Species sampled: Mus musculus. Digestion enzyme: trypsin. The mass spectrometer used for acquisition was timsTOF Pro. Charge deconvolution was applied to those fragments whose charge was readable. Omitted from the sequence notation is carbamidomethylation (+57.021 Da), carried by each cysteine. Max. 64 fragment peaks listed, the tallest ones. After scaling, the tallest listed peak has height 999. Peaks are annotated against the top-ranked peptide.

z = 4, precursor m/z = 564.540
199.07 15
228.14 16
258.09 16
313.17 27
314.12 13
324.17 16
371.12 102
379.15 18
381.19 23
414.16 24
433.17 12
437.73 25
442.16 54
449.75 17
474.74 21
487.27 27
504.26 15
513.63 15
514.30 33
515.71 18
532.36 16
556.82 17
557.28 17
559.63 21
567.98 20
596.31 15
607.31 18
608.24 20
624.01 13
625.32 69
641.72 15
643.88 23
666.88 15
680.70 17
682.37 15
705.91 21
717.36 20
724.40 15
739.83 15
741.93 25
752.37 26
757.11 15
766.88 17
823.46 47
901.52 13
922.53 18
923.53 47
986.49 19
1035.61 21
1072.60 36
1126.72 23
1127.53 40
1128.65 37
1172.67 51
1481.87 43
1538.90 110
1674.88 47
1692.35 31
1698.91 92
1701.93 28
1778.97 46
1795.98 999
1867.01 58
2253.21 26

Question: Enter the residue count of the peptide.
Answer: 21 residues long.

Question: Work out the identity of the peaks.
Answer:
199.07: b2-H2O
313.17: y5 2+
371.12: b4-H2O
442.16: b5-H2O
513.63: y14 3+
625.32: y5
724.40: y6
823.46: y7
922.53: y8
986.49: b19 2+
1035.61: y9
1172.67: y10
1481.87: y13
1538.90: y14
1698.91: y15
1778.97: y16-NH3
1795.98: y16
1867.01: y17

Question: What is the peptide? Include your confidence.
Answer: ESDGAPCGPVLHIVVVGFHHK
P(correct): 99%

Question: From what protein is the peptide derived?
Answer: Late secretory pathway protein AVL9 homolog (Avl9, Q80U56), residues 7 to 27.